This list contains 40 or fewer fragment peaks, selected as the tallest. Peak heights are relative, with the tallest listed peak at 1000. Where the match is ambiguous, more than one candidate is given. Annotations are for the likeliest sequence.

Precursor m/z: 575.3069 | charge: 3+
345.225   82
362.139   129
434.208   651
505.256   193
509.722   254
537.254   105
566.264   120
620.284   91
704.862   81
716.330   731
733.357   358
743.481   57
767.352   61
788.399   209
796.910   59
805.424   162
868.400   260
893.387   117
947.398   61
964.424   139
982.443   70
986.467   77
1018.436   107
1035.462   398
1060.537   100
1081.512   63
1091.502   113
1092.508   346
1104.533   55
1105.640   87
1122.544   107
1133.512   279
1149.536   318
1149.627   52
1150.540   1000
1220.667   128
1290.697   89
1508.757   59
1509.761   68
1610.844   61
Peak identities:
z7 743.481
z10 +FTN 1105.640
z11 +D 1220.667
z14 +AGC(+57.02) 1508.757
b15(2+) 796.910
c4 345.225
c5 +C(+57.02) 505.256
c6 +D 620.284
c7 +F 767.352
c8 +T 868.400
c9 +N 982.443
c10 +V 1081.512
c15(2+) 805.424
z14+1 1509.761
b9-18 947.398
b15-17(2+) 788.399
Suggested sequence: KAAGC(+57.02)DFTNVVKTTVL
ID confidence: near certain, 99%
Mods: carbamidomethylation on C5
Chemical formula: C75H126N20O24S
Backbone bonds with an ion: 9 of 15
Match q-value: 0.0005
From protein: 2-iminobutanoate/2-iminopropanoate deaminase (RIDA, P52758)
Protein positions: 67-82
Precursor neutral mass: 1722.899 Da
Order not fixed by the main ion series: K1-A2, A3-G4, V11-V15

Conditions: Species: Homo sapiens. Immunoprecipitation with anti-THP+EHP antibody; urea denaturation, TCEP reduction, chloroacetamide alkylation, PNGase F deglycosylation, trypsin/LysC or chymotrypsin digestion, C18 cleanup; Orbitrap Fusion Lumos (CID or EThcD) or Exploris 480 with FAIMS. The sample was digested using chymotrypsin. Peptide fragmentation: EThcD.